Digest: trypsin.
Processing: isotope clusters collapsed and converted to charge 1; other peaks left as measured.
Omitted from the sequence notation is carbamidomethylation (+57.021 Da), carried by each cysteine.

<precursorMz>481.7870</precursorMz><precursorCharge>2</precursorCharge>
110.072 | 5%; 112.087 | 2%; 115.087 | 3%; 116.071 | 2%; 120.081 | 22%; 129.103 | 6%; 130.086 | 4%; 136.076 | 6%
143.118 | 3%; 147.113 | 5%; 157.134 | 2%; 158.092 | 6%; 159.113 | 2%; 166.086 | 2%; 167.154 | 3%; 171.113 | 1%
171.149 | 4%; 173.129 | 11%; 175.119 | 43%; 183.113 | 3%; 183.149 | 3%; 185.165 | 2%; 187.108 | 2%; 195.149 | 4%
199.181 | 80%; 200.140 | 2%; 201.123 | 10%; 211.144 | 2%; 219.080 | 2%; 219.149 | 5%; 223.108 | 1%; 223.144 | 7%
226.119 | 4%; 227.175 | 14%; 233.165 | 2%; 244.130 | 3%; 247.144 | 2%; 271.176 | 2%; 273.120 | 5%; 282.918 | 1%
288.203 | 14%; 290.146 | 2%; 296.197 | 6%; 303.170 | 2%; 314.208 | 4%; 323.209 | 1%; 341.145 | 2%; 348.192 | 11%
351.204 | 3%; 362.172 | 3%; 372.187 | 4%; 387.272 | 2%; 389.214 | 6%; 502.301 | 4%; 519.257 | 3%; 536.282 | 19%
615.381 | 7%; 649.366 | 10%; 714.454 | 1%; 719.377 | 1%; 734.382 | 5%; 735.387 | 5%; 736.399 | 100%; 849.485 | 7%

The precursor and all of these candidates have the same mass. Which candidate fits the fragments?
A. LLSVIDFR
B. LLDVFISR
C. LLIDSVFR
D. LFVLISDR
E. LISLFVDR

Option E, LISLFVDR. b and y ions matched: 6 for A, 4 for B, 4 for C, 3 for D and 9 for E.

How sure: near certain, 99%
Matched peaks:
immonium R-NH3	112.087
immonium F	120.081
y1-NH3+	158.092
internal IS-CO	173.129
y1+	175.119
internal IS-H2O	183.113
a2+	199.181
internal IS	201.123
internal FV-CO	219.149
b2+	227.175
internal FV	247.144
y2-NH3+	273.120
y2+	290.146
b3-H2O+	296.197
b3+	314.208
internal SLF	348.192
internal FVD	362.172
y3-NH3+	372.187
y3+	389.214
y4-NH3+	519.257
y4+	536.282
y5+	649.366
y6-NH3+	719.377
y6+	736.399
y7+	849.485